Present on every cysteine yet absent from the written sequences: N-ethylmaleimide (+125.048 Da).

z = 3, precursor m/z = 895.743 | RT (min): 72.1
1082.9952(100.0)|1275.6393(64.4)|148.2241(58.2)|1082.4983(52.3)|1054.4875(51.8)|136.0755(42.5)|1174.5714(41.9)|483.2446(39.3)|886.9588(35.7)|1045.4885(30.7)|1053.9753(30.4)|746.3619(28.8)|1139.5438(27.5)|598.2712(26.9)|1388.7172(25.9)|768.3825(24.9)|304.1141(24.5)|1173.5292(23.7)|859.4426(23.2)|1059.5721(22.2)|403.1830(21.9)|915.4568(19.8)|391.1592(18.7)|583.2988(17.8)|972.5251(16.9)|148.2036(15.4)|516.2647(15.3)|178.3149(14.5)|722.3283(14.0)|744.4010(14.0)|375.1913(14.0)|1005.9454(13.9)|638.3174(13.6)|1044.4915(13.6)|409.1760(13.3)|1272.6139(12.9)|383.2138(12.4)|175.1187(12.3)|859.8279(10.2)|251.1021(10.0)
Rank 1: SAYSLGPSSSQSNFVEEFGLDGHGGR, 90%
Elemental formula: C115H169N33O42 | Intensity explained: 43% | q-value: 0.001 | From protein: Proteophosphoglycan ppg4 (FGENESH: predicted gene_3.141, A0A0K3C804) | Position in protein: 1148-1173 | Taxon: Rhodotorula toruloides | Precursor neutral mass: 2684.207 Da
Ions assigned: imm Y (136.0755), y1 (175.1187), b4-H2O (391.1592), b4 (409.1760), y5 (483.2446), y6 (598.2712), y8 (768.3825), y9 (915.4568), y10 (1044.4915), y20-NH3++ (1045.4885), y20++ (1053.9753), y21++ (1082.4983), y21++ isotope (1082.9952), y11 (1173.5292), y12 (1272.6139)

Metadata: The study's record names Yarrowia lipolytica and Rhodotorula toruloides. Sample details: strain: IFO0880; material: cells; method: label-free data-dependent acquisition, Orbitrap Fusion Lumos. enzyme=trypsin. The peptide ions were fragmented by HCD.